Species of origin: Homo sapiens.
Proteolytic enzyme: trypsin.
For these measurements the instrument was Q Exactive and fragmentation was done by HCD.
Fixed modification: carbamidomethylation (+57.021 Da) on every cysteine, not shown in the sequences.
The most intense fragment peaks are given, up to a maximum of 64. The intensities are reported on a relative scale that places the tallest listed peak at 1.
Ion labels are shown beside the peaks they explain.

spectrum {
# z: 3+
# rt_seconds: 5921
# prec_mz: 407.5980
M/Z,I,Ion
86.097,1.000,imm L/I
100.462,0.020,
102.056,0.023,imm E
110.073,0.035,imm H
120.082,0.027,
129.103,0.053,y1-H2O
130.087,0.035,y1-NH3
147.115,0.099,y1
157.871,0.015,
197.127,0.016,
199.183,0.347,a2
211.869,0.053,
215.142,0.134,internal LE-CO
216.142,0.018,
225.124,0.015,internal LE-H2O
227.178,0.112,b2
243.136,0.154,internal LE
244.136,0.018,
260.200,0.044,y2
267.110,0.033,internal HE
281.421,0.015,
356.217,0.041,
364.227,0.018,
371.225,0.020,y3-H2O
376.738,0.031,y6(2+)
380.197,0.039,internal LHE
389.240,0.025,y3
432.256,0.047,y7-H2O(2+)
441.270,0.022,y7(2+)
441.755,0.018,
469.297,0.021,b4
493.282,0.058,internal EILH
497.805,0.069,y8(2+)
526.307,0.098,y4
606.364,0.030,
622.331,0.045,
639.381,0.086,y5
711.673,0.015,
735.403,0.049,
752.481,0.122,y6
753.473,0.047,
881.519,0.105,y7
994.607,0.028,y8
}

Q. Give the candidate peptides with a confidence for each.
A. LLLEILHEIK (99%)

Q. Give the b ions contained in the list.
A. b2 and b4.

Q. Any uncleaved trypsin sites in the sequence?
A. No.

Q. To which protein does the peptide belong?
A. ERO1-like protein alpha (ERO1A, Q96HE7), residues 343 to 352.

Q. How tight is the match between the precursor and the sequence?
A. Expected m/z 407.5919; deviation +14.9 ppm.